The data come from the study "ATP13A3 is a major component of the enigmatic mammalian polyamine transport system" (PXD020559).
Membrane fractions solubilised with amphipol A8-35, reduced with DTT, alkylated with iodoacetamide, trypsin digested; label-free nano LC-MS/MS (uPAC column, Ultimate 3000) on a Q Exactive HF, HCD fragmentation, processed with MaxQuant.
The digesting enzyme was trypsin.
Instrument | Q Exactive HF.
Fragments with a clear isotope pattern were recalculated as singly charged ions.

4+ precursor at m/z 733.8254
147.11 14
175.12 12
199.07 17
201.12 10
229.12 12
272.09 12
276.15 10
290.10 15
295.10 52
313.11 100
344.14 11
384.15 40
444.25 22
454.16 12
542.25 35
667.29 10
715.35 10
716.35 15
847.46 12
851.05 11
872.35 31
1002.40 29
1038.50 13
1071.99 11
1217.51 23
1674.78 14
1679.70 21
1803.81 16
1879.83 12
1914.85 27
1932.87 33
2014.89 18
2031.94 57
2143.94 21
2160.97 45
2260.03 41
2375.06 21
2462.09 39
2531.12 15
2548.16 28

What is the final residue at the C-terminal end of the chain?
K, lysine.

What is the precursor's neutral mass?
2931.272 Da; that is (m/z − 1.00728) times 4.

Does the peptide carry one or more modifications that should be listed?
The answer is yes: cyclisation to pyroglutamate on the N-terminus.

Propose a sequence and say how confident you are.
(pyro)-QSNASSDVEVEEKETVSKEDTDHEEK
Confidence: 0.99

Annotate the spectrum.
y1+ at 147.11 | b2+ at 199.07 | int(TV) at 201.12 | int(VE) at 229.12 | int(SSD-H2O) at 272.09 | y2+ at 276.15 | int(SSD) at 290.10 | b3-H2O+ at 295.10 | b3+ at 313.11 | int(DVE) at 344.14 | b4+ at 384.15 | b5-NH3+ at 454.16 | y4+ at 542.25 | y8+ at 1002.40 | y18-H2O++ at 1071.99 | y10+ at 1217.51 | y14+ at 1674.78 | y15+ at 1803.81 | y16-H2O+ at 1914.85 | y16+ at 1932.87 | y17-NH3+ at 2014.89 | y17+ at 2031.94 | y18-NH3+ at 2143.94 | y18+ at 2160.97 | y19+ at 2260.03 | y20+ at 2375.06 | y21+ at 2462.09 | y22-H2O+ at 2531.12

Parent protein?
PC4 and SFRS1-interacting protein (Psip1, A0A061IJB5), residues 101 to 126; number of other genes with the same peptide: 1.

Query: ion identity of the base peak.
m/z 313.11 represents b3+, namely the first 3 residues (QSN), charge 1+.